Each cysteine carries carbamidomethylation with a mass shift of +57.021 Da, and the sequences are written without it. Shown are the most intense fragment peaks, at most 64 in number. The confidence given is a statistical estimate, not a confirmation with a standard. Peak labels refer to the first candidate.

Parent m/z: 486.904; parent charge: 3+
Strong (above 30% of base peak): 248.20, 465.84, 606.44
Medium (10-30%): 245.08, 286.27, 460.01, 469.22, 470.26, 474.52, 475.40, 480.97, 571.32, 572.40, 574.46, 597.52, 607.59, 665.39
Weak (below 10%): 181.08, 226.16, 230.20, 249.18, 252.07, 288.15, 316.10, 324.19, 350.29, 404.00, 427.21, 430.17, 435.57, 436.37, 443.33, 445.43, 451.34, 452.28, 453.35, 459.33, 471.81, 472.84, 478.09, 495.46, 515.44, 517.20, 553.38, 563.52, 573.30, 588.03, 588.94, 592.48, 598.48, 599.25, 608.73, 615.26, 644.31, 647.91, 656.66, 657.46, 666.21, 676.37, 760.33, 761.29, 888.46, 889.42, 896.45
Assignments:
| m/z | ion |
|---|---|
| 230.20 | y2-H2O |
| 245.08 | b2 |
| 248.20 | y2 |
| 286.27 | y5^2 |
| 288.15 | a3 |
| 316.10 | b3 |
| 350.29 | y6^2 |
| 430.17 | b4 |
| 471.81 | y8^2 |
| 480.97 | precursor-H2O^3 |
| 515.44 | y9^2 |
| 517.20 | b5 |
| 571.32 | y5 |
| 597.52 | b11-H2O^2 |
| 606.44 | b11^2 |
| 760.33 | b7 |
| 761.29 | b7 iso1 |
| 888.46 | b8 |
| 889.42 | b8 iso1 |
Shortlist:
- M(+15.99)D(-18.01)ANSKDKPPETK [probable]
Mods: oxidation on M1 and dehydration on D2 | Intensity explained: 39% | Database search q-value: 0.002 | Neutral mass: 1457.690 Da | Order taken from the database: M1-D2, K6-D7, P9-E11, T12-K13

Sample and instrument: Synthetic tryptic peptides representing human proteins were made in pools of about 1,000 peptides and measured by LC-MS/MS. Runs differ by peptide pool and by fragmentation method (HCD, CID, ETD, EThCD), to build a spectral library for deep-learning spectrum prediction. The sample: run type: standard; material: synthetic tryptic peptide pool. Recorded with CID fragmentation (instrument: Orbitrap Fusion ETD). Fragments were measured at unit resolution, so match them within 0.5 m/z. Origin: chemical peptide synthesis.